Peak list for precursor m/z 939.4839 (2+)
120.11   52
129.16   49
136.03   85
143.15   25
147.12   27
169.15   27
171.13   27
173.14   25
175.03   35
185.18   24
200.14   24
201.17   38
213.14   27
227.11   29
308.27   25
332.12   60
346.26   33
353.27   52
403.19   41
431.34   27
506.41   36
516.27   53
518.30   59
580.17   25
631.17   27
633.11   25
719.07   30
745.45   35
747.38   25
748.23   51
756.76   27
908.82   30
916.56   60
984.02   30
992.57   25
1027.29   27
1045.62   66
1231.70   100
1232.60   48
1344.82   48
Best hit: GIYSLLGEEGNNLSVGQK, high, 99%
Mass error: +0.1 ppm
Share of listed intensity explained: 52%
Measured neutral mass: 1876.953 Da
Matched peaks:
y1-H2O 129.16
imm. Y 136.03
a2 143.15
y1 147.12
b2 171.13
y3 332.12
b4-H2O 403.19
y4 431.34
b5-H2O 516.27
y5 518.30
y7 745.45
y9 916.56
y10 1045.62
y12 1231.70
y12 M+1 1232.60
y13 1344.82

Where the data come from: Species: Buchnera aphidicola str. APS (Acyrthosiphon pisum). Digestion was done with trypsin. The mass spectrometer was Orbitrap Fusion. Fragment masses are of low resolution, good to about 0.5 m/z.